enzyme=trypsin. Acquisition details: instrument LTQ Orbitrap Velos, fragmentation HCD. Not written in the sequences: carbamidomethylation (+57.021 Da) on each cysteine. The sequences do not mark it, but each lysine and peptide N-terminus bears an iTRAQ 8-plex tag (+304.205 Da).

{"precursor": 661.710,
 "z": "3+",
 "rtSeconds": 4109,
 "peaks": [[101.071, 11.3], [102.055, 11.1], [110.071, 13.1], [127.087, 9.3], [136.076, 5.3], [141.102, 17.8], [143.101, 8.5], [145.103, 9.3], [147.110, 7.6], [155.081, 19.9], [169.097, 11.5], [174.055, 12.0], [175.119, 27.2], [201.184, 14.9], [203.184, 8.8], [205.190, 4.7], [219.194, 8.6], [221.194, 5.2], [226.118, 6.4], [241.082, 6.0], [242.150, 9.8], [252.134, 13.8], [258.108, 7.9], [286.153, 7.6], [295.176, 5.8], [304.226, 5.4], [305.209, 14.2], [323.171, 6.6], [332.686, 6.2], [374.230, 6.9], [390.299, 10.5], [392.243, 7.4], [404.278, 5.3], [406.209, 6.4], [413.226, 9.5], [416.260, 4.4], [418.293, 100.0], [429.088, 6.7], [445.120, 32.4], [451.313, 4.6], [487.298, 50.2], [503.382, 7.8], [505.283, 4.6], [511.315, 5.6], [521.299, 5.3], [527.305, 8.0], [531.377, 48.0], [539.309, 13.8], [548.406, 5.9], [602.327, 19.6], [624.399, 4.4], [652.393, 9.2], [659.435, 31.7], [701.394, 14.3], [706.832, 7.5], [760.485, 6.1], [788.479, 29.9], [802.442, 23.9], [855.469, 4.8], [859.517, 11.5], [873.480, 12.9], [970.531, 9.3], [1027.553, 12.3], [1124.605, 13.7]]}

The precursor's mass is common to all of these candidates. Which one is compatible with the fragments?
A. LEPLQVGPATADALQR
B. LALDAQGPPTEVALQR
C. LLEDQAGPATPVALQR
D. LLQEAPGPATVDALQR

Answer: D (LLQEAPGPATVDALQR). Matches (b and y ions) = 5 for A, 5 for B, 6 for C and 15 for D.

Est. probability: 99%
What each peak is: {"101.071": "immonium Q", "102.055": "immonium E", "127.087": "int PG-CO", "141.102": "int AP-CO", "155.081": "int PG", "169.097": "int AP", "175.119": "y1", "226.118": "int APG", "242.150": "int LQ", "252.134": "int PGP", "258.108": "int QE", "286.153": "y2-NH3", "305.209": "cleaved tag", "323.171": "int APGP", "390.299": "a1", "416.260": "y3", "418.293": "b1", "487.298": "y4", "503.382": "a2", "531.377": "b2", "602.327": "y5", "659.435": "b3", "701.394": "y6", "760.485": "a4", "788.479": "b4", "802.442": "y7", "855.469": "y8-H2O", "859.517": "b5", "873.480": "y8", "970.531": "y9", "1027.553": "y10", "1124.605": "y11"}